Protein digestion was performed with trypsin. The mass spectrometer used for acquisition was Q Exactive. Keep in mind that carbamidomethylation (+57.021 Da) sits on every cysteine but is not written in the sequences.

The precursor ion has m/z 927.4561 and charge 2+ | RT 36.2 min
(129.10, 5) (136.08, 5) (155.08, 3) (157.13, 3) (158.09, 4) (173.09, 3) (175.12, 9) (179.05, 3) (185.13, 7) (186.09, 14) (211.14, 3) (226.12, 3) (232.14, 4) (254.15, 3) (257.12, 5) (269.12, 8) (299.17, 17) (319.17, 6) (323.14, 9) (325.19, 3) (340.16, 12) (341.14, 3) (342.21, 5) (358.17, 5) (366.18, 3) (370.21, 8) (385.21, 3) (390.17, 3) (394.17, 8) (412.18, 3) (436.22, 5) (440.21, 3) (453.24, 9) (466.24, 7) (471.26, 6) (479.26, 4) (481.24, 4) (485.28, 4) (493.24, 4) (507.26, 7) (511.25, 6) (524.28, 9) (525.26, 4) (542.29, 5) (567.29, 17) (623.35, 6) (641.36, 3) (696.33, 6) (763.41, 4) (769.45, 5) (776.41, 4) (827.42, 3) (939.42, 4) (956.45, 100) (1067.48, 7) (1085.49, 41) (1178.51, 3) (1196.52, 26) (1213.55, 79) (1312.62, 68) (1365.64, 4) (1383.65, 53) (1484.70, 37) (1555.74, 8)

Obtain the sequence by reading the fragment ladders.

At charge 2+, a precursor m/z of 927.4561 gives a neutral mass of 1852.898 Da.

The y ions, taken from the C-terminus, build up from water plus a proton (19.018):
y1 175.12: +156.10 = R
y2 232.14: +57.02 = G
y3 319.17: +87.03 = S
y4 466.24: +147.07 = F
y5 567.29: +101.05 = T
y6 696.33: +129.04 = E
y8 956.45: +260.12 = a mass that would fit L/I + M(+15.99), or P + Y
y9 1085.49: +129.04 = E
y10 1213.55: +128.06 = Q
y11 1312.62: +99.07 = V
y12 1383.65: +71.03 = A
y13 1484.70: +101.05 = T
y14 1555.74: +71.04 = A
Difference between MH+ and the last y ion: 298.16 = a gap that this step does not resolve

Starting from a proton (1.007), the b series reads from the N-terminus:
b2 185.13: +184.12 = a mass that would fit A + L/I
b3 299.17: +114.04 = N
b4 370.21: +71.04 = A
b5 471.26: +101.05 = T
b6 542.29: +71.03 = A
b7 641.36: +99.07 = V

Sequence with mass gaps: (184.12 Da)NATAVQE(260.12 Da)ETFSGR.

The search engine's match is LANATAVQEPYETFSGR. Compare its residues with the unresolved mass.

LA accounts for the 184.12 gap (calc. 184.121).
PY accounts for the 260.12 gap (calc. 260.116).
Total: 1852.896 Da calculated, 1852.898 Da from the precursor.

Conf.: 0.99
Ion assignments: 136.08 [Y immonium], 155.08 [int(AT-H2O)], 157.13 [a2], 158.09 [y1-NH3], 173.09 [int(AT)], 175.12 [y1], 185.13 [b2], 186.09 [int(AN)], 232.14 [y2], 257.12 [int(ANA)], 299.17 [b3], 319.17 [y3], 342.21 [a4], 358.17 [int(ANAT)], 370.21 [b4], 390.17 [int(EPY)], 453.24 [b5-H2O], 466.24 [y4], 471.26 [b5], 524.28 [b6-H2O], 525.26 [b6-NH3], 542.29 [b6], 567.29 [y5], 623.35 [b7-H2O], 641.36 [b7], 696.33 [y6], 939.42 [y8-NH3], 956.45 [y8], 1067.48 [y9-H2O], 1085.49 [y9], 1196.52 [y10-NH3], 1213.55 [y10], 1312.62 [y11], 1365.64 [y12-H2O], 1383.65 [y12], 1484.70 [y13], 1555.74 [y14]